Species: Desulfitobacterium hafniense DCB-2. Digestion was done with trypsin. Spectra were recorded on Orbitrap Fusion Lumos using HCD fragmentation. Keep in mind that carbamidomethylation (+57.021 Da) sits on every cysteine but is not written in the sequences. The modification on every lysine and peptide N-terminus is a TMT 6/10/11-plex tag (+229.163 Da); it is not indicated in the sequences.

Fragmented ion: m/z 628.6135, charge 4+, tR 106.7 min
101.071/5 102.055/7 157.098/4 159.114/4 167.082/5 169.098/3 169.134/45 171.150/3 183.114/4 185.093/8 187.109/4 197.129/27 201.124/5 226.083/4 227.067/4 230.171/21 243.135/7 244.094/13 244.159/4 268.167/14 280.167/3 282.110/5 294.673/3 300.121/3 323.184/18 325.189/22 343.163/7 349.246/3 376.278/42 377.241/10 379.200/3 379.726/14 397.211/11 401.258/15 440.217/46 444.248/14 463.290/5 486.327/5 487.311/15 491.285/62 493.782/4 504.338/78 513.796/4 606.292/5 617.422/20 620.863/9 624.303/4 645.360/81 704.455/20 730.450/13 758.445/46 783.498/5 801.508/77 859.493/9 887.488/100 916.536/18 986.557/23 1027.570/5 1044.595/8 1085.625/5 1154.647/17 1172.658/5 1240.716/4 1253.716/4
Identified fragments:
y1 +K	376.278
y2 +Q	504.338
y3 +I	617.422
y4 +S	704.455
y5 +P	801.508
y5++	401.258
y6 +D	916.536
y7 +Q	1044.595
y9 +PV	1240.716
y9++	620.863
b1 +F	377.241
b2 +N	491.285
b4 +PG	645.360
b5 +L	758.445
b6 +E	887.488
b7 +V	986.557
b8 +V	1085.625
b9 +S	1172.658
y2-H2O	486.327
y2-NH3	487.311
y2-NH3++	244.159
y5-H2O	783.498
y7-NH3	1027.570
y7-H2O++	513.796
b9-H2O	1154.647
b10-H2O	1253.716
a1	349.246
a2	463.290
a5	730.450
a6	859.493
PS-CO internal	157.098
VS-CO internal	159.114
PS-H2O internal	167.082
VS-H2O internal	169.098
VP-CO internal	169.134
SI-H2O internal	183.114
PS internal	185.093
VS internal	187.109
VP internal	197.129
SI internal	201.124
LE internal	243.135
QD internal	244.094
PGL internal	268.167
DPS-H2O internal	282.110
DPS internal	300.121
PVQ internal	325.189
VQD internal	343.163
PGLE internal	397.211
PVQD internal	440.217
PVQDPS internal	624.303
immonium Q	101.071
immonium E	102.055
intact tag	230.171
Rank 1: FNPGLEVVSVPVQDPSIQK
Confidence: 99%
Formula: C109[13C]8H189N25[15N]2O33; Calculated mass: 2510.4150 Da; Cleavages seen: 16 of 18; Order not shown by the fragments: P3-G4, P11-V12